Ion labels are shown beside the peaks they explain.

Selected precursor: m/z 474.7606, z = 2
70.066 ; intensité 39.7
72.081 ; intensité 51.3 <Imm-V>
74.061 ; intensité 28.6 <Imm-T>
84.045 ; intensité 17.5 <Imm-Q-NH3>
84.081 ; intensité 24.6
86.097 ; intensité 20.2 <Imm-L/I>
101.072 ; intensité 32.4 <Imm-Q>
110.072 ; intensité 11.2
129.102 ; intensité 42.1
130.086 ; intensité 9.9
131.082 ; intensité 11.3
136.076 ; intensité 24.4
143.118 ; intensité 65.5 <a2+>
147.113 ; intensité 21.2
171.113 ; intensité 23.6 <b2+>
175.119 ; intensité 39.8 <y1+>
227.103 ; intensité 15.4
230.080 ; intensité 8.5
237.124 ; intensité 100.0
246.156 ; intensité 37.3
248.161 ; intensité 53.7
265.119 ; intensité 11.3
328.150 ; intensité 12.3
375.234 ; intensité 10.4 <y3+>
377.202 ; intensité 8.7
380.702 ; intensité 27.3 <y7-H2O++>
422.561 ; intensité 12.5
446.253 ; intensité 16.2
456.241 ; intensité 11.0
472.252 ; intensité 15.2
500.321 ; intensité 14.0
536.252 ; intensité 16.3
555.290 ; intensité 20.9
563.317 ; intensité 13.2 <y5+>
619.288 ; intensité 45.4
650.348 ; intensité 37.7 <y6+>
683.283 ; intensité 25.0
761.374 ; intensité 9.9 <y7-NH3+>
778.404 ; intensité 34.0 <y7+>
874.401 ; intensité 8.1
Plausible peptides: {"AVQSSTSIR": "99%"}
Mods: none | Theoretical neutral mass: 947.5036 Da | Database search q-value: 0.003 | Protein match: Cullin-4A (CUL4A, Q13619) | Residues: 72-80 | Protein's organism: Homo sapiens | Precursor neutral mass: 947.507 Da

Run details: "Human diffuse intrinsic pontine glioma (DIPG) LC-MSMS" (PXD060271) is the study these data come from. The sample derives from Homo sapiens. Conditions of this sample: material: cells; extract: anti-Flag immunoprecipitation. Enzyme used for proteolysis: trypsin. Peptides were fragmented with HCD and the spectra were recorded on Q Exactive HF.